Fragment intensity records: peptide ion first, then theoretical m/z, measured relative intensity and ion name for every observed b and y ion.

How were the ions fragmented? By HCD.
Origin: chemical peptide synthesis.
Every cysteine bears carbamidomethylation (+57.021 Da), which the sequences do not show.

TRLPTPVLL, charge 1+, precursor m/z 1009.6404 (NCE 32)
(245.19,16) <y2>
(258.16,55) <b2>
(371.24,57) <b3>
(441.31,100) <y4>
(542.35,5) <y5>
(569.34,33) <b5>
(639.41,60) <y6>
(752.49,29) <y7>
(765.46,15) <b7>
(878.55,52) <b8>
(908.59,16) <y8>

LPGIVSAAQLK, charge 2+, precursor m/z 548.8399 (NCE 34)
(147.11,16) <y1>
(211.14,43) <b2>
(260.20,9) <y2>
(268.17,54) <b3>
(381.25,8) <b4>
(388.26,5) <y3>
(459.29,10) <y4>
(480.32,2) <b5>
(492.30,100) <y10++>
(530.33,12) <y5>
(617.36,51) <y6>
(716.43,57) <y7>
(829.51,11) <y8>
(837.48,3) <b9>
(886.54,48) <y9>
(983.59,10) <y10>

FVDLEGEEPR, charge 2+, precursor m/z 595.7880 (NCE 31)
(175.12,4) <y1>
(247.14,20) <b2>
(272.17,22) <y2>
(362.17,32) <b3>
(401.21,6) <y3>
(475.26,1) <b4>
(530.26,3) <y4>
(587.28,45) <y5>
(716.32,38) <y6>
(829.41,25) <y7>
(944.43,100) <y8>
(1043.50,7) <y9>

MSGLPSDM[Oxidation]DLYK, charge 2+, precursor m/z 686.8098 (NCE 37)
(147.11,18) <y1>
(219.08,49) <b2>
(276.10,100) <b3>
(310.18,19) <y2>
(423.26,11) <y3>
(492.72,25) <y8++>
(538.29,7) <y4>
(685.32,10) <y5>
(800.35,6) <y6>
(887.38,16) <y7>
(984.43,59) <y8>

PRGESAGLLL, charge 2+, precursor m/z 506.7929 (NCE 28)
(132.10,8) <y1>
(245.19,20) <y2>
(254.16,1) <b2>
(328.16,3) <b7++>
(384.70,12) <b8++>
(440.23,2) <b4>
(441.25,5) <b9++>
(527.26,1) <b5>
(598.29,2) <b6>
(655.32,29) <b7>
(768.40,100) <b8>
(881.48,18) <b9>

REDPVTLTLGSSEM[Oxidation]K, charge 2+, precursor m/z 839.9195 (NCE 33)
(147.11,15) <y1>
(294.15,14) <y2>
(401.18,100) <b3>
(423.19,7) <y3>
(541.80,7) <b10++>
(597.30,13) <b5>
(654.28,14) <y6>
(698.35,8) <b6>
(767.36,15) <y7>
(811.43,13) <b7>
(912.48,15) <b8>
(1025.56,16) <b9>
(1082.58,11) <b10>
(1169.62,9) <b11>
(1278.66,19) <y12>
(1385.69,27) <b13>

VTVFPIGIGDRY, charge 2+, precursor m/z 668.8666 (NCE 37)
(182.08,1) <y1>
(201.12,28) <b2>
(300.19,4) <b3>
(338.18,22) <y2>
(397.21,1) <y7++>
(445.74,11) <y8++>
(447.26,1) <b4>
(453.21,1) <y3>
(510.23,12) <y4>
(519.27,3) <y9++>
(544.31,1) <b5>
(623.31,5) <y5>
(680.34,44) <y6>
(793.42,19) <y7>
(890.47,100) <y8>
(1037.54,24) <y9>
(1136.61,11) <y10>
(1237.66,3) <y11>

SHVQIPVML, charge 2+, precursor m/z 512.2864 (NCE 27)
(132.10,52) <y1>
(225.10,4) <b2>
(263.14,61) <y2>
(324.17,8) <b3>
(331.68,37) <b6++>
(452.23,31) <b4>
(459.26,12) <y4>
(565.31,89) <b5>
(662.36,6) <b6>
(761.43,100) <b7>
(892.47,27) <b8>

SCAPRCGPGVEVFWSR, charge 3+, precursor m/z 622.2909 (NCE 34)
(175.12,49) <y1>
(248.07,35) <b2>
(262.15,17) <y2>
(298.15,9) <y4++>
(319.11,8) <b3>
(448.23,26) <y3>
(472.20,10) <b9++>
(572.26,6) <b5>
(595.30,54) <y4>
(694.37,48) <y5>
(773.88,98) <y13++>
(789.31,14) <b7>
(809.40,100) <y14++>
(823.41,49) <y6>
(922.48,8) <y7>
(943.39,25) <b9>
(979.50,14) <y8>
(1171.50,12) <b11>

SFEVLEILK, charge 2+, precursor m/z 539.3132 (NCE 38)
(147.11,77) <y1>
(235.11,100) <b2>
(260.20,79) <y2>
(364.15,17) <b3>
(373.28,44) <y3>
(502.32,35) <y4>
(615.41,36) <y5>
(714.48,63) <y6>
(843.52,80) <y7>

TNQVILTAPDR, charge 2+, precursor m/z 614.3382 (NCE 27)
(175.12,12) <y1>
(216.10,17) <b2>
(344.16,35) <b3>
(387.20,20) <y3>
(443.22,29) <b4>
(458.24,22) <y4>
(506.79,4) <y9++>
(556.31,10) <b5>
(559.28,41) <y5>
(669.39,5) <b6>
(672.37,56) <y6>
(785.45,100) <y7>
(884.52,35) <y8>
(1012.58,17) <y9>

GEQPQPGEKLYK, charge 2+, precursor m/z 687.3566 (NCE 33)
(147.11,14) <y1>
(187.07,40) <b2>
(310.18,14) <y2>
(315.13,30) <b3>
(369.21,1) <y6++>
(417.74,4) <y7++>
(423.26,6) <y3>
(481.77,1) <y8++>
(530.30,28) <y9++>
(532.77,1) <b10++>
(540.24,3) <b5>
(551.36,10) <y4>
(594.32,2) <y10++>
(680.40,2) <y5>
(694.32,1) <b7>
(737.42,4) <y6>
(823.36,1) <b8>
(834.47,100) <y7>
(962.53,2) <y8>
(1059.58,61) <y9>
(1064.54,3) <b10>
(1227.60,2) <b11>

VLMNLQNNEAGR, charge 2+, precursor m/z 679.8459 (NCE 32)
(175.12,12) <y1>
(213.16,99) <b2>
(232.14,19) <y2>
(303.18,27) <y3>
(344.20,8) <b3>
(394.69,2) <y7++>
(432.22,13) <y4>
(451.23,6) <y8++>
(458.24,12) <b4>
(508.25,2) <y9++>
(546.26,22) <y5>
(571.33,8) <b5>
(573.77,5) <y10++>
(630.31,2) <y11++>
(660.31,75) <y6>
(699.39,1) <b6>
(788.36,100) <y7>
(813.43,1) <b7>
(901.45,53) <y8>
(1015.49,79) <y9>
(1146.53,72) <y10>
(1259.62,5) <y11>

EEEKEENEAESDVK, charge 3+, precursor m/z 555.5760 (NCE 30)
(147.11,29) <y1>
(246.18,60) <y2>
(259.09,5) <b2>
(361.21,7) <y3>
(448.24,51) <y4>
(577.28,97) <y5>
(609.24,16) <b10++>
(639.30,14) <y11++>
(648.32,100) <y6>
(703.82,16) <y12++>
(768.34,5) <y13++>
(777.36,21) <y7>
(891.41,8) <y8>